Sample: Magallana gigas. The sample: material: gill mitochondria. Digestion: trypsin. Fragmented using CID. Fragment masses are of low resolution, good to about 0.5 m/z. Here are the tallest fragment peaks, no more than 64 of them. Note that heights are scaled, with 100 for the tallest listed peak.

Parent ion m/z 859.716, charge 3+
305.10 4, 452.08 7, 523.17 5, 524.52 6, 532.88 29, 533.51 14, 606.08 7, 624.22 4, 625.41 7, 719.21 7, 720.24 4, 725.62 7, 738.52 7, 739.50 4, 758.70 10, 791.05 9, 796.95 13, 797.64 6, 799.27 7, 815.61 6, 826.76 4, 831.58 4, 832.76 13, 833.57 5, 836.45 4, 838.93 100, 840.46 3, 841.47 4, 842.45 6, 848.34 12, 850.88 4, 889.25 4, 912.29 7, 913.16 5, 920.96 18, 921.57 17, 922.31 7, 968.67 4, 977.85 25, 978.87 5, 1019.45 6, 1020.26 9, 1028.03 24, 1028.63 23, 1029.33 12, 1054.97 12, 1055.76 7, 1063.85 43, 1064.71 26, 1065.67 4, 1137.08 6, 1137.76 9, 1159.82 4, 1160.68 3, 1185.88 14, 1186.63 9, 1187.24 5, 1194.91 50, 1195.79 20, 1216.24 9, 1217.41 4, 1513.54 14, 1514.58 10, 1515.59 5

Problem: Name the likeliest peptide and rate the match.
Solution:
  (+42.01)-M(+15.99)DFATLDM(+15.99)ENRDPNDINNHLK [almost certain]

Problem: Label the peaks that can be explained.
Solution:
- y5+, 625.41
- y6+ +I, 738.52
- y9++ +PND, 532.88
- y12++ +NRD, 725.62
- y16++, 977.85
- y17++ +T, 1028.03
- y18++ +A, 1063.85
- y19++ +F, 1137.08
- y19+++, 758.70
- y20++ +D, 1194.91
- b2+ +(+42.01)-M(+15.99)D, 305.10
- b3+ +F, 452.08
- b4+ +A, 523.17
- b5+ +T, 624.22
- b12+, 1513.54
- b19++, 1159.82
- b20++ +L, 1216.24
- y7-NH3+, 836.45
- b6-H2O+, 719.21
- y20-H2O+++ or y20-NH3+++, 791.05
- b13-H2O++ or y20+++, 796.95
- y18-NH3++ or y18-H2O++, 1054.97
- y20-H2O++ or y20-NH3++, 1185.88
- b6-H2O+ isotope, 720.24
- y6+ isotope, 739.50
- b12+ isotope, 1514.58

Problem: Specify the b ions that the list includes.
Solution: b2, b3, b4, b5, b12, b19 and b20.

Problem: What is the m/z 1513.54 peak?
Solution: The ion b12+ accounts for m/z 1513.54: the first 12 residues (MDFATLDMENRD), charge 1+.

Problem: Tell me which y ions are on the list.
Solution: y5, y6, y9, y12, y16, y17, y18, y19 and y20.